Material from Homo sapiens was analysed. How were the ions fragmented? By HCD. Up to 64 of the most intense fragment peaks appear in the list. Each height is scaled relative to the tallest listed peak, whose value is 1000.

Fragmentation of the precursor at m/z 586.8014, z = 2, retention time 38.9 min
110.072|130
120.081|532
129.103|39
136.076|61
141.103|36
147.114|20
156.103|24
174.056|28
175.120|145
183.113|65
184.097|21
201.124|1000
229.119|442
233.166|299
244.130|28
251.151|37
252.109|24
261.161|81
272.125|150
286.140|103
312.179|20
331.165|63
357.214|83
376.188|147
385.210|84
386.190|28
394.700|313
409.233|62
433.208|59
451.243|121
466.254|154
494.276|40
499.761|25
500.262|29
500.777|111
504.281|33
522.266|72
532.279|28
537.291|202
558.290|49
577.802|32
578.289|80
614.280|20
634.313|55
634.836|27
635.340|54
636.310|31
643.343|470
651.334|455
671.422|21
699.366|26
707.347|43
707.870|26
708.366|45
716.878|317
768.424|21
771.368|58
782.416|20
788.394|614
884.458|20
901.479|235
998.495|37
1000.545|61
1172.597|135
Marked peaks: 110.072 imm H; 175.120 y1; 244.130 a3; 251.151 internal IH; 252.109 internal HN; 272.125 b3; 312.179 y2; 357.214 a4; 385.210 b4; 386.190 y7-NH3++; 394.700 y7++; 409.233 y3; 451.243 y8++; 466.254 y4; 494.276 a5; 500.777 y9++; 522.266 b5; 537.291 y5; 558.290 y10++; 577.802 p-H2O++; 578.289 p-NH3++; 634.313 y6-NH3; 636.310 b6; 651.334 y6; 707.347 b7; 771.368 y7-NH3; 788.394 y7; 884.458 y8-NH3; 901.479 y8; 1000.545 y9; 1172.597 p
Potential peptides:
1. GDVIHNAGPHR, 99%
PTMs: none; Elemental formula: C49H77N19O15; Intensity explained: 47%; Cleavages seen: 10 of 10; Neutral mass: 1171.588 Da